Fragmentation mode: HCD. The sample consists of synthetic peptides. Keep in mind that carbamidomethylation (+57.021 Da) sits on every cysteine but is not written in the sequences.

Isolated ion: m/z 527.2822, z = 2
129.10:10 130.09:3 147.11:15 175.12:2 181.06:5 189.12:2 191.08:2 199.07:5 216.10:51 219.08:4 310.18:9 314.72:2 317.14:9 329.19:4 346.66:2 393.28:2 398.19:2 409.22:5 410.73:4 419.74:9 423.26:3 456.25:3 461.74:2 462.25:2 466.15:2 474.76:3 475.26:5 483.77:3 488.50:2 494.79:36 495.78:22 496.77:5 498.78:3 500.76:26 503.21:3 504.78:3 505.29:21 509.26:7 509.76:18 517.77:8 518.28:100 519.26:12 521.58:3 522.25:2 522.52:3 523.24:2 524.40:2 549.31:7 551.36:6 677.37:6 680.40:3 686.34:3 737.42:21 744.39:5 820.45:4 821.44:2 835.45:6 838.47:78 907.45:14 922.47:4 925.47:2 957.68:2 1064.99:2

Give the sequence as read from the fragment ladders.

A neutral mass of 1052.550 Da follows from the precursor at m/z 527.2822 with charge 2+.

y series, C-terminal residue first, counted from water plus a proton (19.018):
y1 147.11: +128.09 = K
y2 310.18: +163.07 = Y
y3 423.26: +113.08 = L/I
y4 551.36: +128.10 = K
y5 680.40: +129.04 = E
y6 737.42: +57.02 = G
y7 838.47: +101.05 = T
Delta mass, final y ion to intact peptide (MH+): 215.09 = tentatively N + T, or Q + S, order unknown

Reading from the N-terminal end, the b series starts at a proton (1.007):
b2 216.10: +215.09 = tentatively N + T, or Q + S, order unknown
b3 317.14: +101.04 = T
b 503.21: +186.07 = tentatively W, or A + D, or E + G, order unknown
b 744.39: +241.18 = tentatively K + L/I, order unknown
b 907.45: +163.06 = Y
Delta (MH+ - H2O - last b): 128.10 = K

That gives [215.09]TGEKLYK; these steps do not settle the rest. Any L could be I.

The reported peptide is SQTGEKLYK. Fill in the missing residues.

- SQ: calculated 215.091, observed 215.09
Total: 1052.550 Da calculated, 1052.550 Da from the precursor.

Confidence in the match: very high
Identified fragments: 518.28 (prec-H2O++) | 838.47 (y7) | 216.10 (b2) | 737.42 (y6) | 147.11 (y1) | 907.45 (b8) | 129.10 (y1-H2O) | 310.18 (y2) | 317.14 (b3) | 419.74 (y7++) | 551.36 (y4) | 744.39 (b7) | 199.07 (b2-NH3) | 475.26 (y8-NH3++) | 410.73 (y7-H2O++) | 820.45 (y7-H2O) | 483.77 (y8++) | 474.76 (y8-H2O++) | 423.26 (y3) | 130.09 (y1-NH3) | 503.21 (b5) | 680.40 (y5) | 821.44 (y7-NH3)